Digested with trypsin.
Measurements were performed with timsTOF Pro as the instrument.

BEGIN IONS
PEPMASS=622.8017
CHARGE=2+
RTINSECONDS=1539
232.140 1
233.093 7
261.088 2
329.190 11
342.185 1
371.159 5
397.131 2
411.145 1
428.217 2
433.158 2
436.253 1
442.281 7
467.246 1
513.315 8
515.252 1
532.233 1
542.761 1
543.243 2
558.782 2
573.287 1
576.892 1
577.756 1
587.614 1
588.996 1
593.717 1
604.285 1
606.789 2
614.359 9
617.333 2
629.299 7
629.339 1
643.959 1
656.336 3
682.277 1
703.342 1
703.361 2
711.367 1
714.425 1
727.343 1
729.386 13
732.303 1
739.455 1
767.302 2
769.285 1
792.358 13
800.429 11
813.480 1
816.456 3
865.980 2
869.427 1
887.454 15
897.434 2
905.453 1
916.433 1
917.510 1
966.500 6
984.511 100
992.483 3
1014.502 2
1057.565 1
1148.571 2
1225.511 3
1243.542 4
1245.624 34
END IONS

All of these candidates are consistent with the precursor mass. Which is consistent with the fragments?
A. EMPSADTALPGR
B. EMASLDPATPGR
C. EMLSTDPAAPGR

Option A: EMPSADTALPGR.

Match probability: 0.99
Peak identities:
- y(2), 232.140
- a(2), 233.093
- b(2), 261.088
- y(3), 329.190
- y(4), 442.281
- y(5), 513.315
- internal PSADTA, 543.243
- y(6), 614.359
- y(7)-H2O, 711.367
- y(7), 729.386
- y(8), 800.429
- y(9), 887.454
- y(10)-H2O, 966.500
- y(10), 984.511